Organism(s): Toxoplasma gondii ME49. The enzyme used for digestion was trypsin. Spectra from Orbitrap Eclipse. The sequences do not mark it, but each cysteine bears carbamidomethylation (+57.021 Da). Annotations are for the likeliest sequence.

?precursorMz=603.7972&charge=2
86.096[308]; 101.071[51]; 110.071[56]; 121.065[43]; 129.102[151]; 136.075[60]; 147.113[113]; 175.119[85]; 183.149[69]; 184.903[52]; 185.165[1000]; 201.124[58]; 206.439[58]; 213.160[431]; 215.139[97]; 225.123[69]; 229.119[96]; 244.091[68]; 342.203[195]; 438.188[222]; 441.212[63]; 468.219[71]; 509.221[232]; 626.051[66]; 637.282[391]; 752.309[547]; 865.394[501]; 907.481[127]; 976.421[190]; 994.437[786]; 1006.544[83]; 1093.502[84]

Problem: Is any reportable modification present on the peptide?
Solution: No, there is none to report.

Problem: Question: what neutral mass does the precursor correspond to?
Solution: By the relation M = (m/z − 1.00728) × 2, M is 1205.580 Da.

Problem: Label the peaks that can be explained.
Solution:
  147.113 y(1) +K
  438.188 y(3) +CM
  509.221 y(4) +A
  637.282 y(6) +GA
  752.309 y(7) +D
  865.394 y(8) +L
  994.437 y(9) +E
  1093.502 y(10) +V
  213.160 b(2) +LV
  342.203 b(3) +E
  129.102 y(1)-H2O
  976.421 y(9)-H2O
  185.165 a(2)
  201.124 VE-CO internal
  229.119 VE internal
  244.091 DGA internal
  86.096 Imm-L/I

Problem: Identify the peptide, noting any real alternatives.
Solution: LVELDGAACMK
Probability: 0.99